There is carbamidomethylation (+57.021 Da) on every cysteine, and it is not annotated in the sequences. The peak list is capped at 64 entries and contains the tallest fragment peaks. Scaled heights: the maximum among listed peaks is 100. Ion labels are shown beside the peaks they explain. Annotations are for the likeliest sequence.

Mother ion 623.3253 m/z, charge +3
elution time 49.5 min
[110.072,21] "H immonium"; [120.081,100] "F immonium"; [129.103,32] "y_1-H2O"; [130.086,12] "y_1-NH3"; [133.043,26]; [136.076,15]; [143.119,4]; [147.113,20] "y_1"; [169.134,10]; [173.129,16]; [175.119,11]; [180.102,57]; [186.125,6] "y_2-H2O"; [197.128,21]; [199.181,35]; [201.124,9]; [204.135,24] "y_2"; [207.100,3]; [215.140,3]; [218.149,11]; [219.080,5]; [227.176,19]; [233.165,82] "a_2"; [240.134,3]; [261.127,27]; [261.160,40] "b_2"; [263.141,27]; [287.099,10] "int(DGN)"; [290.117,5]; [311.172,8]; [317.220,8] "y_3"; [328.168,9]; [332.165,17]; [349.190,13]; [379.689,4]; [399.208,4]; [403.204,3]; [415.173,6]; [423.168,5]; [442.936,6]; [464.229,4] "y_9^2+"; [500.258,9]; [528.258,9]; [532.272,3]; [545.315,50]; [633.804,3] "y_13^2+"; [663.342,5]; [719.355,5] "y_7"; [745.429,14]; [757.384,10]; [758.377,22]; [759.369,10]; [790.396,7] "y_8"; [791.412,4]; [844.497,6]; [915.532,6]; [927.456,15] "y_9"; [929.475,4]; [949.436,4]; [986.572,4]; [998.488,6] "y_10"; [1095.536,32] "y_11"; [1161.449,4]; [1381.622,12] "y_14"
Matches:
1. FIIIDGNPAHAEEGSLGK [99%]
Calculated mass: 1866.9476 Da | Mass error: +3.5 ppm | Cleavages seen: 11 of 17 | Measured neutral mass: 1866.954 Da
Probable second peptide in the scan: IM(ox)AAVSIPVMAK (2+), giving 218.149 y_2 | 261.127 b_2 | 332.165 b_3 | 349.190 y_3 | 545.315 y_5 | 745.429 y_7 | 844.497 y_8 | 915.532 y_9 | 986.572 y_10

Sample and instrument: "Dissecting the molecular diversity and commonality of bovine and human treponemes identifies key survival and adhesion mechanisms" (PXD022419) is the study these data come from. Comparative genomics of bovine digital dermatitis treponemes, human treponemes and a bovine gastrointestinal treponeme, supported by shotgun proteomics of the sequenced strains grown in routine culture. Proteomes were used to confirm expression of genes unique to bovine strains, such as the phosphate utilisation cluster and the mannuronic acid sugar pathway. Sample conditions: material: cell pellet. Cleavage enzyme: trypsin. Recorded on Q Exactive.